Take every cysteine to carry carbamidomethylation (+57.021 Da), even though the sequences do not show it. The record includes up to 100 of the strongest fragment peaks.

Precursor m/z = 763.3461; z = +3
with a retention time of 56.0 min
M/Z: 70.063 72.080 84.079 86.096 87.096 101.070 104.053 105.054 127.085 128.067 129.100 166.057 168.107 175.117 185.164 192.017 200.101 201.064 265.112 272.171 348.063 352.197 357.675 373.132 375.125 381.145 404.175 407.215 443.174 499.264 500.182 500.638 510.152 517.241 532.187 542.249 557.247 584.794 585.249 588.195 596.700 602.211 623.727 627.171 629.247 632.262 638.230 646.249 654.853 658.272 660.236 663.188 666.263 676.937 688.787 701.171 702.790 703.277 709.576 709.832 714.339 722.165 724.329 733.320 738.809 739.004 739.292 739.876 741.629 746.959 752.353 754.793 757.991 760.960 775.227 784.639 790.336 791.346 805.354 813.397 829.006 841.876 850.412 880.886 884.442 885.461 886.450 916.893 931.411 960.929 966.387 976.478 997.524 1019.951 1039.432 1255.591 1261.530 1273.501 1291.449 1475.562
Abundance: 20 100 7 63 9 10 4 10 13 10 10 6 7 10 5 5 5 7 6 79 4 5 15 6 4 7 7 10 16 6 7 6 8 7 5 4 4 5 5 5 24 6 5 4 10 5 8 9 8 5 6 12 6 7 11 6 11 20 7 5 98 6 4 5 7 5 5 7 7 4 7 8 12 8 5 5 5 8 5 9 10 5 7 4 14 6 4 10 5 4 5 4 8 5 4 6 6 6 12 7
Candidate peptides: {"MDDDGEQDDK[+43.0058]VIAVPTEDPR": 0.40}
Annotated peaks: 70.06 immonium P; 72.08 immonium V; 86.10 immonium L/I; 101.07 immonium Q; 104.05 immonium M; 175.12 y1; 272.17 y2; 357.68 y6^2; 373.13 int. EQD; 407.22 y7^2; 443.17 int. PTED; 499.26 y9^2; 588.20 b10-NH3^2; 596.70 b10^2; 646.25 b11^2; 663.19 b6; 702.79 b12^2; 714.34 y6; 813.40 y7; 884.44 y8; 997.52 y9; 1291.45 b11; 1475.56 b13

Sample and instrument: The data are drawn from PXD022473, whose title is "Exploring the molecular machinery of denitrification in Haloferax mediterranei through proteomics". Derived from Haloferax mediterranei ATCC 33500. The sample: strain: R-4 (ATCC 33500); material: membrane fraction (detergent micelles); genotype: wild type; treatment: anaerobic with 50 mM nitrate (denitrifying); time: 6 days anaerobic incubation; medium: 20% salt water with 0.5% yeast extract; extract: Triton X-100 solubilised membrane proteins; method: reversed-phase peptide LC, positive ESI QTOF, Auto MS/MS. enzyme=trypsin. For these spectra the fragmentation method was CID.